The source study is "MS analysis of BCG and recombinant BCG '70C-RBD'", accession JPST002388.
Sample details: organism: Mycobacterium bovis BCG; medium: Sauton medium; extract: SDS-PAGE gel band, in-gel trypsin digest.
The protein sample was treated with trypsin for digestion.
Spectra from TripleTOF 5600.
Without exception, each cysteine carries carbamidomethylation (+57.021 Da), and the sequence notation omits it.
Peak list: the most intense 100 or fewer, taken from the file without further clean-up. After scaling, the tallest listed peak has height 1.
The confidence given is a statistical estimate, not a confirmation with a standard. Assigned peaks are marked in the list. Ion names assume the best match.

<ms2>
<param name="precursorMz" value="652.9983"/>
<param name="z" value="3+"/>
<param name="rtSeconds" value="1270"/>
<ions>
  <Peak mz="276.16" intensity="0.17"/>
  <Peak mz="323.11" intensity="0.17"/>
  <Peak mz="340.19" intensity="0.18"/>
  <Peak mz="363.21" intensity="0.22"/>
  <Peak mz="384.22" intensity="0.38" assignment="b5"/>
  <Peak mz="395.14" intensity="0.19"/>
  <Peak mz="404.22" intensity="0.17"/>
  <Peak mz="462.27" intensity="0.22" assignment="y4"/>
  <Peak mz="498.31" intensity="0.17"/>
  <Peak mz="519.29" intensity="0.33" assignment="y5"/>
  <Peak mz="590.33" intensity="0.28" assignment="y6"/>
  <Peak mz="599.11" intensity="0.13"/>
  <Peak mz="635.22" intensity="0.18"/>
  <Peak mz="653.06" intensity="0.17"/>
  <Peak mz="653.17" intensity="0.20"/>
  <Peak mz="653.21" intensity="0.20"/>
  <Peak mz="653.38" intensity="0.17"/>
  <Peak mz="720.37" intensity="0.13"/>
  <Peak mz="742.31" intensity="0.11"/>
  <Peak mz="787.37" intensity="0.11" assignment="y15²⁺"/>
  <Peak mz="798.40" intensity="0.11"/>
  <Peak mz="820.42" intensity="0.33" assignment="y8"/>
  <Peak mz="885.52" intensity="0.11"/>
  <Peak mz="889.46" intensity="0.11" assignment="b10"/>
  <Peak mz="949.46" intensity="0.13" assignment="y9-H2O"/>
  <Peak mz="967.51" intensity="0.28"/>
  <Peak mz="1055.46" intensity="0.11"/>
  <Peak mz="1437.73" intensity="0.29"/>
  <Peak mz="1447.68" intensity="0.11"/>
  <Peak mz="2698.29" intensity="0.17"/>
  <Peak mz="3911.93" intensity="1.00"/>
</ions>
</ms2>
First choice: AAVAALSSM(+15.99)ATFTEAGVSTR
Assignment confidence: fairly confident
Competing matches: none
Modifications: oxidation on M9 | Formula: C82H137N23O30S | Calculated mass: 1955.9622 Da | Error: +5.5 ppm | Observed mass: 1955.973 Da | Order taken from the database: A1-A5, L6-A10, T11-F12, T13-E14, V17-R20